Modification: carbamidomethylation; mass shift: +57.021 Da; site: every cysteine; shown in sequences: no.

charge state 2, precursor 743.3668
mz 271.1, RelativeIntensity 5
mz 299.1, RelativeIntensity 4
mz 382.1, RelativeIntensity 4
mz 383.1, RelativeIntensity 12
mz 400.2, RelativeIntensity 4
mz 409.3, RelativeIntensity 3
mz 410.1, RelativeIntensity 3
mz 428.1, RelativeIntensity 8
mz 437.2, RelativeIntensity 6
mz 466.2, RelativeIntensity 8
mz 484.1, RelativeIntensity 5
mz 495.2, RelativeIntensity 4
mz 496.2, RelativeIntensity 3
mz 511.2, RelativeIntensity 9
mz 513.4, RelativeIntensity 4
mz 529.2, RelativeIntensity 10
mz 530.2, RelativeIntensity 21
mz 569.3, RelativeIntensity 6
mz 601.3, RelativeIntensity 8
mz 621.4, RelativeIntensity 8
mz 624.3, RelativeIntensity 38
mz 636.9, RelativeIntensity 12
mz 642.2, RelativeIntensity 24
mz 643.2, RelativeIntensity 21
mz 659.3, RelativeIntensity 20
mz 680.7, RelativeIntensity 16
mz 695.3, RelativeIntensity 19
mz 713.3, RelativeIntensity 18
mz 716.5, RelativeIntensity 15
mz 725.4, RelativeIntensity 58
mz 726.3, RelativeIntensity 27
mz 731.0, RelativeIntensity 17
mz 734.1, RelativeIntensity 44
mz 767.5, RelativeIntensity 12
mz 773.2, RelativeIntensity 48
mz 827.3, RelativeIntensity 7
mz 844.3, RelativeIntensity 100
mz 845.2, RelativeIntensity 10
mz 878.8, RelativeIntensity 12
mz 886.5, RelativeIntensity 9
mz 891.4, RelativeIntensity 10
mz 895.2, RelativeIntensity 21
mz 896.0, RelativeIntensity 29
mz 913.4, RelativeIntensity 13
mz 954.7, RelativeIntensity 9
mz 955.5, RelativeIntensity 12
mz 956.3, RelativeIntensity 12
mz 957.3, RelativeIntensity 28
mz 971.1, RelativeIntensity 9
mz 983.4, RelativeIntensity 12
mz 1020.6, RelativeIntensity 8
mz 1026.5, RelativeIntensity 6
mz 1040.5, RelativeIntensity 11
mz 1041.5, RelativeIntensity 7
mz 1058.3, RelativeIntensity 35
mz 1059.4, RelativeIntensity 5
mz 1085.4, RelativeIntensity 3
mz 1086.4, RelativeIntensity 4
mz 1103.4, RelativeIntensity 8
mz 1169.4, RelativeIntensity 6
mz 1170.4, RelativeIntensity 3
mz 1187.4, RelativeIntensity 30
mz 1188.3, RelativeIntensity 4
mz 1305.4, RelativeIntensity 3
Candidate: AGGIETIANEFSDR(+6.02) (prob. 99%)
Mods: a heavy SILAC label on R14
Elemental formula: C56[13C]6H98N18O24
Calculated mass: 1484.7203 Da
Bond coverage: 9 of 13
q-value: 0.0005
Organism: Homo sapiens
Neutral mass: 1484.719 Da
Order not fixed by the main ion series: A1-I4, S12-D13
Peak labels:
y3+	383.1
y4+	530.2
y5+	659.3
y6+	773.2
y7+	844.3
y8+	957.3
y9+	1058.3
y10+	1187.4
b4+	299.1
b5+	428.1
b6+	529.2
b7+	642.2
b8+	713.3
b11+	1103.4
b13+	1305.4
y10-H2O+	1169.4
b5-H2O+	410.1
b6-H2O+	511.2
b7-H2O+	624.3
b8-H2O+	695.3
b11-H2O+	1085.4
b11-NH3+	1086.4
a4+	271.1
a5+	400.2
precursor-H2O++	734.1
y7+ M+1	845.2
y9+ M+1	1059.4
y10+ M+1	1188.3

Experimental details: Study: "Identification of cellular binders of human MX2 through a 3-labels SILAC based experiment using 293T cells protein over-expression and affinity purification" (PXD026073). The origin of the sample is Homo sapiens. Recorded for this sample: strain: 293T; material: cell lysate; extract: streptavidin affinity purification. Proteolytic enzyme: trypsin. Analysis was carried out on LTQ Orbitrap Velos. Low-resolution MS/MS; allow 0.5 m/z on fragment masses.